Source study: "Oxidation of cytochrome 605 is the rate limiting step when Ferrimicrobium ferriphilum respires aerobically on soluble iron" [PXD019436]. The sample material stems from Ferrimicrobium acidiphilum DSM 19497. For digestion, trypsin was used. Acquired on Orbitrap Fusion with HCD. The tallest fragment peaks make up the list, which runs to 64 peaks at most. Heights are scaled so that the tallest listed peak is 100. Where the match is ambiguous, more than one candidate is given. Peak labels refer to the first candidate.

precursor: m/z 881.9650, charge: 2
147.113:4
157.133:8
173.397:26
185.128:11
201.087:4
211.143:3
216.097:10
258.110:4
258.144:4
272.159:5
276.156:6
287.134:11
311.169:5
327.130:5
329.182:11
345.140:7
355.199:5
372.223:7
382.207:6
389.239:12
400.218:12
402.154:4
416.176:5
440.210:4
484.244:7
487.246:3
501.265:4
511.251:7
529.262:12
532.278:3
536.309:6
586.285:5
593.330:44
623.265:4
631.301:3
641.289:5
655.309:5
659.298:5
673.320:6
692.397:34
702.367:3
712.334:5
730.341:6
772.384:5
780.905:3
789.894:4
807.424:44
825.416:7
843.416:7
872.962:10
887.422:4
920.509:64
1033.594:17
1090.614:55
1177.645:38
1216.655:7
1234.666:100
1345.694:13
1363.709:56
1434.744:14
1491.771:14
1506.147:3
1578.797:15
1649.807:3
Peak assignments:
  147.113 y1
  157.133 a2
  185.128 b2
  201.087 int. AE
  216.097 int. ASG
  258.110 int. GAE
  258.144 y2-H2O
  272.159 b3
  276.156 y2
  287.134 int. ASGA
  311.169 b4-H2O
  329.182 b4
  345.140 int. SGAE
  372.223 a5
  382.207 b5-H2O
  389.239 y3
  400.218 b5
  501.265 a6
  511.251 b6-H2O
  529.262 b6
  536.309 y4
  586.285 b7
  593.330 y5
  655.309 b8-H2O
  673.320 b8
  692.397 y6
  730.341 b9
  780.905 y16-H2O²⁺
  807.424 y7
  825.416 y17²⁺
  843.416 b10
  872.962 parent-H2O²⁺
  920.509 y8
  1033.594 y9
  1090.614 y10
  1177.645 y11
  1216.655 y12-H2O
  1234.666 y12
  1345.694 y13-H2O
  1363.709 y13
  1434.744 y14
  1491.771 y15
  1578.797 y16
Peptide call: LASGAEGSGIIDVGFLEK, very high, 99%
Calculated mass: 1761.9149 Da
Precursor error: +0.3 ppm
Cleavages seen: 17 of 17
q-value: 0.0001
Species: Ferrimicrobium acidiphilum
Measured neutral mass: 1761.915 Da
Order not fixed by the main ion series: none